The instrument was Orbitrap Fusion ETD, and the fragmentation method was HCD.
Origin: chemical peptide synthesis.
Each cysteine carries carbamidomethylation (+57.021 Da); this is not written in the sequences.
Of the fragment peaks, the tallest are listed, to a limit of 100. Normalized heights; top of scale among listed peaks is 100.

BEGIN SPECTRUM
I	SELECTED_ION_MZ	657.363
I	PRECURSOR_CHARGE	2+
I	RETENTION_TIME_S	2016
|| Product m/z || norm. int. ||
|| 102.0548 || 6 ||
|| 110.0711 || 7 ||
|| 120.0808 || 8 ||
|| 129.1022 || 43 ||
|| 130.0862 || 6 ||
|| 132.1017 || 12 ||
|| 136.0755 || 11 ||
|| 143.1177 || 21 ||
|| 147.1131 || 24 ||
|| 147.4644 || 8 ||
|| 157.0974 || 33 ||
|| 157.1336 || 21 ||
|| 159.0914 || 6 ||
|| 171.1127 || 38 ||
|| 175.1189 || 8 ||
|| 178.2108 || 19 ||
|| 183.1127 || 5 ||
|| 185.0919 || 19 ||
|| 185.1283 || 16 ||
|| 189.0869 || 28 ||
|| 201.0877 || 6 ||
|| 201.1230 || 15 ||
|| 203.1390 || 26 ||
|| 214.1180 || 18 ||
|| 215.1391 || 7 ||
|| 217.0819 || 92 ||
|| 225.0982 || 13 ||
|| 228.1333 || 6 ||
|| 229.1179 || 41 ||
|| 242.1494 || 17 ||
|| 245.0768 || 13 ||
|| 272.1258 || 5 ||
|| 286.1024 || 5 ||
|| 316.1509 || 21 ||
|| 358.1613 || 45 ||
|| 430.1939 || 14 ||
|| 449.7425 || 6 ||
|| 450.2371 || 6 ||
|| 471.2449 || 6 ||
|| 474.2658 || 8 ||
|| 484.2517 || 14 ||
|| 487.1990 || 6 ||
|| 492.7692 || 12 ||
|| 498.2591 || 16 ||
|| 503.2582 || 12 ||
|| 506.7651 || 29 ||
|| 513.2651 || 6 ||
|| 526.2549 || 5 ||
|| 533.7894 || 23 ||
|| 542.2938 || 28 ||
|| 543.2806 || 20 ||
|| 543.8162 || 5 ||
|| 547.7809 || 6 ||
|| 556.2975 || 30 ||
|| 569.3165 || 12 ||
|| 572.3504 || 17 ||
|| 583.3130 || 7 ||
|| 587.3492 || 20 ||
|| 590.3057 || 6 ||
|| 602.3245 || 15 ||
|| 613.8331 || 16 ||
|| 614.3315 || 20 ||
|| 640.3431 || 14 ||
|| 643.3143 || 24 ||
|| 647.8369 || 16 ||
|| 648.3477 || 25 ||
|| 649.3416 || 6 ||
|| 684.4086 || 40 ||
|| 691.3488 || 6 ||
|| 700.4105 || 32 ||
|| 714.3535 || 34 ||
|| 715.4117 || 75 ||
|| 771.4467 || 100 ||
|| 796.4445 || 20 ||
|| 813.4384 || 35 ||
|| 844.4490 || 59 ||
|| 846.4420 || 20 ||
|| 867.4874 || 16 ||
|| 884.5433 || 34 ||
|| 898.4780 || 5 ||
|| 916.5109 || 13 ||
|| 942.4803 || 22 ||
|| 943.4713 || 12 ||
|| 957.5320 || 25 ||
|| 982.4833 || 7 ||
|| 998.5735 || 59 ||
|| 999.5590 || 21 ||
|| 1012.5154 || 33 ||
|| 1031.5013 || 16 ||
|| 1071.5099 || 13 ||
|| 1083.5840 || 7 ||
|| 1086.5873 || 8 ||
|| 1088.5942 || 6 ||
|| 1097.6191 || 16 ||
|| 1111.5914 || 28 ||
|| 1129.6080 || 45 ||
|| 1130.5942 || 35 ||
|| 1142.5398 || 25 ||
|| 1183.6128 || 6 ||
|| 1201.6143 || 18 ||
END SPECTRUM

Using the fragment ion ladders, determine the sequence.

Charge 2+ and m/z 657.363 put the neutral mass of the precursor at 1312.711 Da.

The y series goes from the C-terminus, and its starting value is water plus a proton (19.018):
y1 132.1017: +113.0839 = L/I
y2 203.1390: +71.0373 = A
y 572.3504: +369.2114 = unidentified residues
y 700.4105: +128.0601 = Q
y 771.4467: +71.0362 = A
y 884.5433: +113.0966 = L/I
y 998.5735: +114.0302 = N
Interval from the last y ion to the full peptide (MH+): 315.15 = unidentified residues

The b-ion series, read from the N-terminus, with a start of 1.007 (one proton):
b2 217.0819: +216.0746 = a gap, perhaps D + T, or E + S
b3 316.1509: +99.0690 = V
b4 430.1939: +114.0430 = N
b5 543.2806: +113.0867 = L/I
b 898.4780: +355.1974 = unidentified residues
b 1012.5154: +114.0374 = N
b 1111.5914: +99.0760 = V
Remaining mass between the last b ion and MH+ - H2O: 184.12 = a gap, perhaps A + L/I

b 898.4780 plus y 572.3504 differs from the neutral mass plus two protons by 156.10 = R

Putting the steps together: <gap 216.0746>VNLAQRNVAL. This is not a full sequence. I and L are not distinguished.

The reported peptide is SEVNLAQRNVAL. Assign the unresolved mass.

SE accounts for the 216.0746 gap (calc. 216.075).
The peptide's calculated mass is 1312.710 Da.

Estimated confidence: near certain
What each peak is: 132.1017 [y1] | 203.1390 [y2] | 572.3504 [y5] | 700.4105 [y6] | 771.4467 [y7] | 884.5433 [y8] | 998.5735 [y9] | 217.0819 [b2] | 316.1509 [b3] | 430.1939 [b4] | 543.2806 [b5] | 898.4780 [b8] | 449.7425 [b8++] | 1012.5154 [b9] | 506.7651 [b9++] | 1111.5914 [b10] | 556.2975 [b10++] | 185.1283 [y2-H2O] | 526.2549 [b5-NH3] | 498.2591 [b9-NH3++] | 547.7809 [b10-NH3++] | 583.3130 [b11-NH3++] | 189.0869 [a2] | 1083.5840 [a10] | 648.3477 [parent-H2O++] | 102.0548 [imm E] | 450.2371 [b8++ 13C]